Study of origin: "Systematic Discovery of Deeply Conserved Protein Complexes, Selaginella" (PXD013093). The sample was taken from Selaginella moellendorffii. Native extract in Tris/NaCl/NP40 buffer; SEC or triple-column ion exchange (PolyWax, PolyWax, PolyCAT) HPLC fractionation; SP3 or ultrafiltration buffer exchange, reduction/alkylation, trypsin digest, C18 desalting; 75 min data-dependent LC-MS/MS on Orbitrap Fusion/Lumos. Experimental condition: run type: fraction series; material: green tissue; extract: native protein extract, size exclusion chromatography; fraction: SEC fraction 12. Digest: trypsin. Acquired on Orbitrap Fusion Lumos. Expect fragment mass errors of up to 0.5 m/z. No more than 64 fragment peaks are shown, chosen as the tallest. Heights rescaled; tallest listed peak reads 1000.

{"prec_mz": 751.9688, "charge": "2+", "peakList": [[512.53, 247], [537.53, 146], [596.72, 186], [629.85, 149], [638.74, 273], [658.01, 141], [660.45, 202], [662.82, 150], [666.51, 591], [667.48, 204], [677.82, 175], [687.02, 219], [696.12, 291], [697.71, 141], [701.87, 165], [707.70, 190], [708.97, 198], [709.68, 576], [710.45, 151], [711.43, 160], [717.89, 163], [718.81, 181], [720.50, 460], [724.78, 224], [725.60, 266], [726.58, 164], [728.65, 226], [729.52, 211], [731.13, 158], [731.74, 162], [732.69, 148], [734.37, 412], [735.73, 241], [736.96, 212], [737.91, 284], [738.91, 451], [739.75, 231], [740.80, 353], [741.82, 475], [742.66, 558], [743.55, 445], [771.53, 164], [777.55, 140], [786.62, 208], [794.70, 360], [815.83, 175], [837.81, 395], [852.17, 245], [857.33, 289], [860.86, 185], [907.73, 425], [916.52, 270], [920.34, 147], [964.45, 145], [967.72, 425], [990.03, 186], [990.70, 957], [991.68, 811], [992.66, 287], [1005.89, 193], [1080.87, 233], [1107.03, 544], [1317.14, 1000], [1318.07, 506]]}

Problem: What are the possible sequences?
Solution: LLQQLLKPATPLPA
Chance of being right: 99%

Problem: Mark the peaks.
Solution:
596.72,b5+
666.51,y7+
667.48,y7+ isotope
709.68,b6+
794.70,y8+
837.81,b7+
907.73,y9+
1005.89,b9+
1107.03,b10+
1317.14,b12+
1318.07,b12+ isotope